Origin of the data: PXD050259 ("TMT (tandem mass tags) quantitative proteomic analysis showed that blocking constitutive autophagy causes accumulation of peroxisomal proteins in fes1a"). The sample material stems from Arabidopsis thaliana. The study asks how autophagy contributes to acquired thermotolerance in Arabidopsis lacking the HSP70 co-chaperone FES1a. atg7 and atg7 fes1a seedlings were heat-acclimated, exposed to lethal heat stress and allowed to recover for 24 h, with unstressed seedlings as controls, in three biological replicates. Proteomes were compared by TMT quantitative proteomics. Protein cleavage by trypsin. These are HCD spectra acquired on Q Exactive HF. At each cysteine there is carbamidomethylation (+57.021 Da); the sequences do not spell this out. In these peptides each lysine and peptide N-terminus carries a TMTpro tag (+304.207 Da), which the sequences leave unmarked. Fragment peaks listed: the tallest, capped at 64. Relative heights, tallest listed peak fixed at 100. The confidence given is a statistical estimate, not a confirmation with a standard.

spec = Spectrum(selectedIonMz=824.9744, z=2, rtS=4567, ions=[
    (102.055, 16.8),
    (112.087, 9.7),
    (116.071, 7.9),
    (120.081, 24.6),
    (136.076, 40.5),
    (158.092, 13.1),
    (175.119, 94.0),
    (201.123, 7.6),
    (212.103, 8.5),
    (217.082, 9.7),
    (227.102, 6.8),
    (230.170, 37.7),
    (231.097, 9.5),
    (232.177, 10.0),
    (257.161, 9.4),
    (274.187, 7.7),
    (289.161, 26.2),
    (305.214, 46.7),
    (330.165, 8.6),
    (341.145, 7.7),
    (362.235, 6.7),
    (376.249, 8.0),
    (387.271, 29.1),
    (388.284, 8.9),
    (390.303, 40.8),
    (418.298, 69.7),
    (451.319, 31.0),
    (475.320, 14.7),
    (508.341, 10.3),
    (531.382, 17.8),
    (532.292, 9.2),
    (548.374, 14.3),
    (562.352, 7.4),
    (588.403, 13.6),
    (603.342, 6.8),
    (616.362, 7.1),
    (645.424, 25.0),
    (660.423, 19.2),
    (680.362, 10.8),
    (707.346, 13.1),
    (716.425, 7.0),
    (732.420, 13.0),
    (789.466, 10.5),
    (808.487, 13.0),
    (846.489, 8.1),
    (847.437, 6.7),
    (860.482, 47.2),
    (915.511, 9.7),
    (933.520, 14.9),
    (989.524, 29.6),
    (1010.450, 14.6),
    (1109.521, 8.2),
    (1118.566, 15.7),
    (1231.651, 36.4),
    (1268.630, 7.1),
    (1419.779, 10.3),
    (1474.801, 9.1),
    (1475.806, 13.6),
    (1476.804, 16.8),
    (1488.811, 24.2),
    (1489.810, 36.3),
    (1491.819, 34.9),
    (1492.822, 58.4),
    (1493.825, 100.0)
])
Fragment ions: imm. E at 102.06; imm. R-NH3 at 112.09; y1-NH3 at 158.09; y1 at 175.12; y2-NH3 at 257.16; y2 at 274.19; tag ion at 305.21; internal LSE at 330.17; y3 at 387.27; a1 at 390.30; b1 at 418.30; b2 at 531.38; y5 at 603.34; b3 at 660.42; y6 at 716.43; b4 at 789.47; b5 at 846.49; y8 at 860.48; b6-H2O at 915.51; b6 at 933.52; y9 at 989.52; y10 at 1118.57; y11 at 1231.65
Top hit: ILEEGSLSELVR, high, 99%
PTMs: only the fixed ones
Formula: C66[13C]7H126N16[15N]2O24
Precursor error: -1.5 ppm
Intensity explained: 43%
Bond coverage: 10 of 11
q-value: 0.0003
Observed mass: 1647.934 Da